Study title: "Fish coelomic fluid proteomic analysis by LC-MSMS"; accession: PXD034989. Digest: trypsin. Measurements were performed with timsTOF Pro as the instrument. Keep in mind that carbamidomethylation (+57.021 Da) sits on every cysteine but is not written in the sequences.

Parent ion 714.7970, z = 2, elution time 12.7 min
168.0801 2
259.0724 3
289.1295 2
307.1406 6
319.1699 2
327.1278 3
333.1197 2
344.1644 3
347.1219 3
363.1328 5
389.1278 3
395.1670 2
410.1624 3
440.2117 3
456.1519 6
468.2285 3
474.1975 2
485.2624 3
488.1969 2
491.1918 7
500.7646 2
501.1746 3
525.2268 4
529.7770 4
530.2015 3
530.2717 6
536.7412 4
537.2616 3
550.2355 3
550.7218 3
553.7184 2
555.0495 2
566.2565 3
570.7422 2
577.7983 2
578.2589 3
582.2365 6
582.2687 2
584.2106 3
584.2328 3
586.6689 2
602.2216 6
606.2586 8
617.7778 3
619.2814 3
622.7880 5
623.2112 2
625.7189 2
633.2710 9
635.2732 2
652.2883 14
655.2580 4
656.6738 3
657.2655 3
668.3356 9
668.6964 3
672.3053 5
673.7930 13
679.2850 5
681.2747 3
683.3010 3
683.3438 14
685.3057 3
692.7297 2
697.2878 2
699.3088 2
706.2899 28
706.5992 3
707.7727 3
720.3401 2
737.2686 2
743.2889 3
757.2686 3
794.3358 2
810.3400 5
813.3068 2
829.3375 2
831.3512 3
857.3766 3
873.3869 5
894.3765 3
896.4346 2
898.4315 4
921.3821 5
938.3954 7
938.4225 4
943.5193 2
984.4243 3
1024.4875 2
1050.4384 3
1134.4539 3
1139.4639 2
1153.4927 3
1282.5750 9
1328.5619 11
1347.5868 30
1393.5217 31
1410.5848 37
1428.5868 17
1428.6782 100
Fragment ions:
y2 +CK: 307.1406
y4 +QM[Oxidation]: 582.2365
y6 +LD: 810.3400
y7 +Q: 938.3954
y9 +SQ: 1153.4927
b3 +QM[Oxidation]S: 363.1328
b4 +Q: 491.1918
y2-H2O: 289.1295
y7-NH3: 921.3821
y8-NH3++: 525.2268
b2-NH3: 259.0724
b5-NH3: 602.2216
b6-CH4SO: 668.3356
b7-H2O: 829.3375
parent-NH3++: 706.2899
parent: 1428.5868
Putative peptide: QM[Oxidation]SQQLDQM[Oxidation]CK
Confidence: 90%
Elemental formula: C54H93N17O22S3 | Monoisotopic mass: 1427.5843 Da | Share of listed intensity explained: 19% | Bond coverage: 6 of 10 | Neutral mass: 1427.579 Da | Order not fixed by the main ion series: Q1-M2, L6-D7, Q8-M9, C10-K11